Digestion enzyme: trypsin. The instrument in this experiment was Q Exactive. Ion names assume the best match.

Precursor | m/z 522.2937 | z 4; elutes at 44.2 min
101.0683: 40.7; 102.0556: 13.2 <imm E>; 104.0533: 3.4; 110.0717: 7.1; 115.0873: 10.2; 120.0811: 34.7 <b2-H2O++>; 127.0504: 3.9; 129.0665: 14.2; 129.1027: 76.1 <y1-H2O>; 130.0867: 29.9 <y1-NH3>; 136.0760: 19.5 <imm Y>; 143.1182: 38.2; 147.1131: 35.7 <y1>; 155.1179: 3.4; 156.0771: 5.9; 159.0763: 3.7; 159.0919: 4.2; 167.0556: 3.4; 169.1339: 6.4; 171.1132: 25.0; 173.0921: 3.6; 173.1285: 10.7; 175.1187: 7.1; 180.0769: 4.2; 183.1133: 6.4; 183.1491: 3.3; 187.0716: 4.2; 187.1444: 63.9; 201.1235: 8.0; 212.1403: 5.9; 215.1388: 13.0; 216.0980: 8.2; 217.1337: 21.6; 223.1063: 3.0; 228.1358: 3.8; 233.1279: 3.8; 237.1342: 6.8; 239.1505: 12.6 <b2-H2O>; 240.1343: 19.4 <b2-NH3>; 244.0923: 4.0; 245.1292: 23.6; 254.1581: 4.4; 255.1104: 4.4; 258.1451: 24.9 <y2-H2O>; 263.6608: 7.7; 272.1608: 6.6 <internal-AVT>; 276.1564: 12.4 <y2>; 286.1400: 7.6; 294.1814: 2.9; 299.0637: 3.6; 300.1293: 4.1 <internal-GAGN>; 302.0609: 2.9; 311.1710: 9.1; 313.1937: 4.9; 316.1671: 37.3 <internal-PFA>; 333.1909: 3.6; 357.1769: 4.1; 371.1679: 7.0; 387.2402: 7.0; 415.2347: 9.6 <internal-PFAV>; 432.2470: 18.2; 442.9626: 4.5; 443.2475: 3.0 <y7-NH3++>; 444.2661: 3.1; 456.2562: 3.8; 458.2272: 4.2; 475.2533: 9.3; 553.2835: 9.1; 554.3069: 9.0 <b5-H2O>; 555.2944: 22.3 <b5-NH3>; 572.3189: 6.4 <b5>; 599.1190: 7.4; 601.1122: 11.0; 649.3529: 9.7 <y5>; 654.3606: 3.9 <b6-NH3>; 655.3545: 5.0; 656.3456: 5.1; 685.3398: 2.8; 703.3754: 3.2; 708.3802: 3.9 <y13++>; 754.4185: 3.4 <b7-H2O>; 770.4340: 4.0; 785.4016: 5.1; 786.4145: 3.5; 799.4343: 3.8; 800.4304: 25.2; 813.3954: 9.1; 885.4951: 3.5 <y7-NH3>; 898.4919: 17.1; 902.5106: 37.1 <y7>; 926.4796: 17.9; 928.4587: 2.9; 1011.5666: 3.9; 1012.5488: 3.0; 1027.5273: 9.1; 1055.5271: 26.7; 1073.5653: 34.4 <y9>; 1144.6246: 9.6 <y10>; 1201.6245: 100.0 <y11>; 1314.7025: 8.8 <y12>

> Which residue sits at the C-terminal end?
Lysine, symbol K.

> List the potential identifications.
  QKPFAVTLGAGNPRPYIEK: 99%

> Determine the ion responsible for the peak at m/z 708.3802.
The peak at m/z 708.3802 is y13++: the last 13 residues (TLGAGNPRPYIEK), charge 2+.

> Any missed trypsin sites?
None present.

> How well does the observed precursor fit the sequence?
m/z calculated: 522.2916. Resulting error: +4.1 ppm.

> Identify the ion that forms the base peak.
m/z 1201.6245 is identified as y11, representing the last 11 residues (GAGNPRPYIEK), charge 1+.